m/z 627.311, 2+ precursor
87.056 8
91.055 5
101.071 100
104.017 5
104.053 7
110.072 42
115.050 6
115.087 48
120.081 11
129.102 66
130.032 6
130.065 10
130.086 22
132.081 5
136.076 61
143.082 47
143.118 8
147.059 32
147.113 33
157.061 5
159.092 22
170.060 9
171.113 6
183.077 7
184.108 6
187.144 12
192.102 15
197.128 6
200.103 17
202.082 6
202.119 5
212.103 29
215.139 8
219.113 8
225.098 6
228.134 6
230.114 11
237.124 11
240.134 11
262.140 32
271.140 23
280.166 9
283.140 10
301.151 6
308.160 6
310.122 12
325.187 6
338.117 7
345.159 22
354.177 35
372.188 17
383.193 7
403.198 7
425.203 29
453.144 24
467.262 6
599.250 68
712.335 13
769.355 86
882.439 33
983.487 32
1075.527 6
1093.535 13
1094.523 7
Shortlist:
1. AAQTIGIC(pam)YDK	0.90
Modifications: propionamide on C8
Chemical formula: C54H88N14O18S
Share of listed intensity explained: 77%
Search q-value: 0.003
Protein match: 60S ribosomal protein L13 (PF3D7_0814000, Q8IAX6)
Organism: Plasmodium falciparum
Measured neutral mass: 1252.607 Da
Order not fixed by the main ion series: none
Interpreted peaks:
101.071 immonium Q
115.087 a2+
129.102 y1-H2O+
130.086 y1-NH3+
136.076 immonium Y
143.082 b2+
143.118 int. IG-CO
147.113 y1+
171.113 int. IG
187.144 int. TI-CO
197.128 int. TI-H2O
200.103 int. AQ
202.119 int. QT-CO
212.103 int. QT-H2O
215.139 int. TI
230.114 int. QT
262.140 y2+
271.140 b3+
283.140 int. AQT-H2O
301.151 int. AQT
310.122 int. C(pam)Y-CO
338.117 int. C(pam)Y
345.159 int. GIC(pam)
354.177 b4-H2O+
372.188 b4+
425.203 y3+
453.144 int. C(pam)YD
467.262 b5-H2O+
599.250 y4+
712.335 y5+
769.355 y6+
882.439 y7+
983.487 y8+
1093.535 y9-H2O+
1094.523 y9-NH3+

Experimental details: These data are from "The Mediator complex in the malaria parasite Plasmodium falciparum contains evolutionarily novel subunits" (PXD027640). This sample is of Plasmodium falciparum 3D7 origin. Sample details: strain: 3D7; genotype: PfMed31 HA-tagged; treatment: bait: PfMed31-HA. Digestion was done with trypsin. MS used: Q Exactive.